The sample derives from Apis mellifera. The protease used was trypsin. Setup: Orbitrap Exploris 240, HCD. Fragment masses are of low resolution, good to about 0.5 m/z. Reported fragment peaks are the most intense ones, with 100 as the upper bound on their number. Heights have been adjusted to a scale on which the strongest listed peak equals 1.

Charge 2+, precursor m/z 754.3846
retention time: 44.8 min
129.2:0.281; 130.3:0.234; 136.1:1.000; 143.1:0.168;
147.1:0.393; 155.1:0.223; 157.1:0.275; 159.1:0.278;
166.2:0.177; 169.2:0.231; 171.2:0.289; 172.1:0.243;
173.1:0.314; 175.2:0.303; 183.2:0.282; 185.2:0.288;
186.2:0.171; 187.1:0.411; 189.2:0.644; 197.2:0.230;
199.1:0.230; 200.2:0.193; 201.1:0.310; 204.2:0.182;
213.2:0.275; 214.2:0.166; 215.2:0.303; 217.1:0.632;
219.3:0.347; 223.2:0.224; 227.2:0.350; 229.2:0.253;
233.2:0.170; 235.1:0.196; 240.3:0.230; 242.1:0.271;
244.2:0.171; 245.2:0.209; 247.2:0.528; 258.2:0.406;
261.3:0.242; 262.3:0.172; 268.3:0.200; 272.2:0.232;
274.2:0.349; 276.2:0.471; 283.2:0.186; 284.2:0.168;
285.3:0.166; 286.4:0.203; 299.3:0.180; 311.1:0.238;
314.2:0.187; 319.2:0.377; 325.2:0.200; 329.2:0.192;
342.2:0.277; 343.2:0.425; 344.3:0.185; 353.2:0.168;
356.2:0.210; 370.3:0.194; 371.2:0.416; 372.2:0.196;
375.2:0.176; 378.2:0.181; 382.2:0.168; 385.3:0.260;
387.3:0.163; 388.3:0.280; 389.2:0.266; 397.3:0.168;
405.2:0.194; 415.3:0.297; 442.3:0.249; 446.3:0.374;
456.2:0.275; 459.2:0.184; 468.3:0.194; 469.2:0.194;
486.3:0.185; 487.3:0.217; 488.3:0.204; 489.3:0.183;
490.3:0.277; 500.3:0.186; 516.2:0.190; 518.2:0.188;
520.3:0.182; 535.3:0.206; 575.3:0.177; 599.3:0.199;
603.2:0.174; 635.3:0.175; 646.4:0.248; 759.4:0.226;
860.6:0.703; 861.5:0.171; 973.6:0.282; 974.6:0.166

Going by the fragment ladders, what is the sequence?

The precursor ion (m/z 754.3846, charge 2+) has a neutral mass of 1506.755 Da.

y ions in order from the C-terminus, measured from water plus a proton (19.018):
y1 147.1: +128.1 = K/Q
y2 276.2: +129.1 = E
y3 375.2: +99.0 = V
y4 446.3: +71.1 = A
y5 575.3: +129.0 = E
y6 646.4: +71.1 = A
y7 759.4: +113.0 = L/I
y8 860.6: +101.2 = T
y9 973.6: +113.0 = L/I
From the last y ion to the whole peptide (MH+): 534.2 = a gap, not read here

b fragments, read from the N-terminus, starting with one proton (1.007):
b2 217.1: +216.1 = a gap (could be C + L/I, or D + T, or E + S, in either order)
b3 274.2: +57.1 = G
b4 388.3: +114.1 = N
b5 535.3: +147.0 = F

Putting the steps together: <gap 216.1>GNFLTLAEAVE(K/Q). This is not a full sequence. Each L may be isoleucine.

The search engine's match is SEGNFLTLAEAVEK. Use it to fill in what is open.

- SE: calculated 216.075, observed 216.1
Whole peptide: calculated 1506.757 Da, measured 1506.755.

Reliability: high, 99%
Fragment ions:
* 147.1 = y1+
* 189.2 = a2+
* 199.1 = b2-H2O+
* 217.1 = b2+
* 274.2 = b3+
* 276.2 = y2+
* 370.3 = b4-H2O+
* 371.2 = b4-NH3+
* 375.2 = y3+
* 388.3 = b4+
* 446.3 = y4+
* 518.2 = b5-NH3+
* 535.3 = b5+
* 575.3 = y5+
* 646.4 = y6+
* 759.4 = y7+
* 860.6 = y8+
* 861.5 = y8+ 13C
* 973.6 = y9+
* 974.6 = y9+ 13C